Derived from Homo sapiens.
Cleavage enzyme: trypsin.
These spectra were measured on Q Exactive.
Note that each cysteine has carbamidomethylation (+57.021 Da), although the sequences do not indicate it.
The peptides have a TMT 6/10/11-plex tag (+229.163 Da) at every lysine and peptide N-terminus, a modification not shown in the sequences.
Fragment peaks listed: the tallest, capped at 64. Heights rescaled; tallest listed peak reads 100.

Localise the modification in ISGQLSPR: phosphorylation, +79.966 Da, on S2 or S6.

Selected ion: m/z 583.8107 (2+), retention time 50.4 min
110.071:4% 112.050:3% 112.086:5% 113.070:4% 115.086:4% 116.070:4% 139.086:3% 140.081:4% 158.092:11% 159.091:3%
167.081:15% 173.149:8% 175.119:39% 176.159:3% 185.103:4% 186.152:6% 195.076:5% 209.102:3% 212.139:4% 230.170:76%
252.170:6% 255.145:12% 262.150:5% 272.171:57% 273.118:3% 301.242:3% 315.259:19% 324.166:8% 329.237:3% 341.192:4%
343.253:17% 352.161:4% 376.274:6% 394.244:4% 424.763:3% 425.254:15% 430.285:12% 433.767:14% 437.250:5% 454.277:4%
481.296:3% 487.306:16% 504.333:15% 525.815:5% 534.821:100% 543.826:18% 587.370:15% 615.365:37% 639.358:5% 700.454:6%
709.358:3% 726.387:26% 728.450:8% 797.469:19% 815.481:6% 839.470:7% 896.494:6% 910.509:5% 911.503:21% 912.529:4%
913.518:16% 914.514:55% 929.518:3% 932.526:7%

The ions b2 at 430.285, b3 at 487.306 and b4 at 615.365 fit S6 and not S2. The site of modification is S6; the peptide is ISGQLS[Phospho]PR.

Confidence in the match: firm
Interpreted peaks: 112.086 (Imm-R-NH3), 158.092 (y1-NH3), 175.119 (y1), 230.170 (tag ion), 255.145 (y2-NH3), 272.171 (y2), 273.118 (int SGQ), 315.259 (a1), 341.192 (y3-H3PO4), 343.253 (b1), 430.285 (b2), 454.277 (y4-H3PO4), 487.306 (b3), 534.821 (precursor-H3PO4++), 587.370 (a4), 615.365 (b4), 639.358 (y6-H3PO4), 700.454 (a5), 726.387 (y7-H3PO4), 728.450 (b5), 797.469 (b6-H3PO4)